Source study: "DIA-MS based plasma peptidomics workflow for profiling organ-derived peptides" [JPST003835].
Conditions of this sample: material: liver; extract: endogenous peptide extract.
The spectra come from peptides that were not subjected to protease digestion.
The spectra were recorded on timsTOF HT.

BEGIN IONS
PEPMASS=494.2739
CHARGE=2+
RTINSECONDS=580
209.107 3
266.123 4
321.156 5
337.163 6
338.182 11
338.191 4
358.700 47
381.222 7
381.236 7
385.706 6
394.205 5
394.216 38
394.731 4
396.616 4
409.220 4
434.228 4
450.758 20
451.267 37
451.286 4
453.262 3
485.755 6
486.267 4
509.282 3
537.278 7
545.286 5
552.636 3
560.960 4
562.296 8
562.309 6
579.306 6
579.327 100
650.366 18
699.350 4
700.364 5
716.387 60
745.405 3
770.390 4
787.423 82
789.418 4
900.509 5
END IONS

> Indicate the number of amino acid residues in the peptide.
8 amino acid residues.

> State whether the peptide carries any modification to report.
Negative.

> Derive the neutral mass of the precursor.
First m/z − 1.00728, then × 2: 986.533 Da.

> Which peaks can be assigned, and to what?
338.182 is y2 +YR | 451.267 is y3 +I | 579.327 is y4 +Q | 716.387 is y5 +H | 358.700 is y5++ | 787.423 is y6 +A | 394.216 is y6++ | 900.509 is y7 +L | 450.758 is y7++ | 409.220 is b4 | 537.278 is b5 +Q | 650.366 is b6 +I | 321.156 is y2-NH3 | 562.296 is y4-NH3 | 770.390 is y6-NH3 | 385.706 is y6-NH3++ | 509.282 is a5 | 485.755 is precursor-NH3++ | 266.123 is int HQ | 337.163 is int AHQ

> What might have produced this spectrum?
SLAHQIYR
Certainty: confident, 99%

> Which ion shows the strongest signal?
The ion y4 accounts for m/z 579.327: the last 4 residues (QIYR), charge 1+.

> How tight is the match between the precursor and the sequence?
Referenced to the computed m/z of 494.2722, the error is +3.5 ppm.